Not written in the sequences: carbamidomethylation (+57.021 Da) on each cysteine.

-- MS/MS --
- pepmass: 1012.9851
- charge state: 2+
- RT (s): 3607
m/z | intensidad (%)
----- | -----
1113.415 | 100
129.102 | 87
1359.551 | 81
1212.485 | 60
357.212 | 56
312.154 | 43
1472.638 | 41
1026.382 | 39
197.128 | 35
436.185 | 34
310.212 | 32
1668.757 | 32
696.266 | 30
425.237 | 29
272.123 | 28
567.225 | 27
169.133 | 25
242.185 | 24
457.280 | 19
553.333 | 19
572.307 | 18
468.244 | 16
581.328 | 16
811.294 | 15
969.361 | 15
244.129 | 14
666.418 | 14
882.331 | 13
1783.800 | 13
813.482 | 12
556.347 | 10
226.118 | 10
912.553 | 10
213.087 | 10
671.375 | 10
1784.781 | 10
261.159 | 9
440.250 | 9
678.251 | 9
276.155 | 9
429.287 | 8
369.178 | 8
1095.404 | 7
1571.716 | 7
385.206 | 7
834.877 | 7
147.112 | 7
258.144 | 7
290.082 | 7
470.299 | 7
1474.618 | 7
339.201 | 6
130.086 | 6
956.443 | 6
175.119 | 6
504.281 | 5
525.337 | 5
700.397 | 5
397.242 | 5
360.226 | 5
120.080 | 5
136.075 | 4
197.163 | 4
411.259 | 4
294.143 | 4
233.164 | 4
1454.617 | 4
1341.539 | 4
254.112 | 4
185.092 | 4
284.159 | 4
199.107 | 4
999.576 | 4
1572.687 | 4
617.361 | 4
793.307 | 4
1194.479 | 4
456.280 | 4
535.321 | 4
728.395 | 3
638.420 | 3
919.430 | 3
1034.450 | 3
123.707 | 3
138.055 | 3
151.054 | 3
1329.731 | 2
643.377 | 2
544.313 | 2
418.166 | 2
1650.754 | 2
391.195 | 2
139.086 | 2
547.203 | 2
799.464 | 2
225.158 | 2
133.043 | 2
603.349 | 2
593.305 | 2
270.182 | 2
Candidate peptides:
#1 IKDPVLFVSGSADEMCEK, 0.99
Mods: only the fixed ones; Precursor mass error: -1.9 ppm; Bonds covered: 17 of 17; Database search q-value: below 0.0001; Source protein: Testis-expressed protein 30 (Tex30, Q3TUU5); Protein positions: 151-168; Species: Mus musculus
Interpreted peaks:
120.080 → imm. F
129.102 → y1-H2O
130.086 → y1-NH3
133.043 → imm. C(cam)
147.112 → y1
169.133 → internal PV-CO
185.092 → internal DP-CO
197.128 → internal PV
213.087 → internal DP
225.158 → b2-NH3
233.164 → internal LF-CO
242.185 → b2
244.129 → internal KD
258.144 → y2-H2O
261.159 → internal LF
276.155 → y2
290.082 → internal CE
310.212 → internal PVL
312.154 → internal DPV
339.201 → b3-H2O
357.212 → b3
360.226 → internal VLF
391.195 → internal FVSG
425.237 → internal DPVL
436.185 → y3
440.250 → internal KDPV
457.280 → internal PVLF
525.337 → a5
535.321 → b5-H2O
553.333 → b5
556.347 → internal PVLFV
567.225 → y4
638.420 → a6
643.377 → internal PVLFVS
666.418 → b6
678.251 → y5-H2O
696.266 → y5
811.294 → y6
813.482 → b7
834.877 → y15++
882.331 → y7
912.553 → b8
956.443 → y17++
969.361 → y8
999.576 → b9
1026.382 → y9
1095.404 → y10-H2O
1113.415 → y10
1194.479 → y11-H2O
1212.485 → y11
1341.539 → y12-H2O
1359.551 → y12
1454.617 → y13-H2O
1472.638 → y13
1571.716 → y14
1650.754 → y15-H2O
1668.757 → y15

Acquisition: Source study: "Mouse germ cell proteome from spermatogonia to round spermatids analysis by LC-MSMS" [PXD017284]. The specimen is from Mus musculus. Experimental condition: material: male germ cells; time: round spermatids; fraction: fraction 1. Proteolysis was carried out with trypsin. For these measurements the instrument was Q Exactive HF and fragmentation was done by HCD.